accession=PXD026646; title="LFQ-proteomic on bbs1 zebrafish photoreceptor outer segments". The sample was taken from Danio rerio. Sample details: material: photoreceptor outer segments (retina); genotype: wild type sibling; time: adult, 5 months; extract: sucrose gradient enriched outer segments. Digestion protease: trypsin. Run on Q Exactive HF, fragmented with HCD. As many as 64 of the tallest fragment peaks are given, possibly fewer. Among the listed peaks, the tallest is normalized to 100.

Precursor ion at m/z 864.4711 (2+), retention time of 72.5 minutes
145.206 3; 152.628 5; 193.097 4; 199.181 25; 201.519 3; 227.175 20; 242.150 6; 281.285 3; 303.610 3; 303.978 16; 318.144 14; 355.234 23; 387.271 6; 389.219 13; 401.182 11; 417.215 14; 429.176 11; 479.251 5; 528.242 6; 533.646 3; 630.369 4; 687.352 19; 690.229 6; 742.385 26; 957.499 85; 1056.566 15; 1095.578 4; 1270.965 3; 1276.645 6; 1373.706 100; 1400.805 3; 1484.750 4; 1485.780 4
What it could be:
  LIQPGYVPTEQDVLR 0.99
Theoretical neutral mass: 1726.9254 Da | Precursor mass error: +1.3 ppm | Cleavages seen: 6 of 14 | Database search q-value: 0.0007 | Species: Danio rerio | Neutral mass: 1726.928 Da | Residues the ladder does not order: G5-Y6, P8-D12, V13-R15
Matched peaks: 387.271 y3 +VLR, 957.499 y8, 479.251 y8^2+, 1056.566 y9 +V, 1276.645 y11 +GY, 1373.706 y12 +P, 687.352 y12^2+, 227.175 b2 +LI, 355.234 b3 +Q, 1484.750 y13-NH3, 199.181 a2, 242.150 int(IQ), 318.144 int(PGY), 417.215 int(PGYV)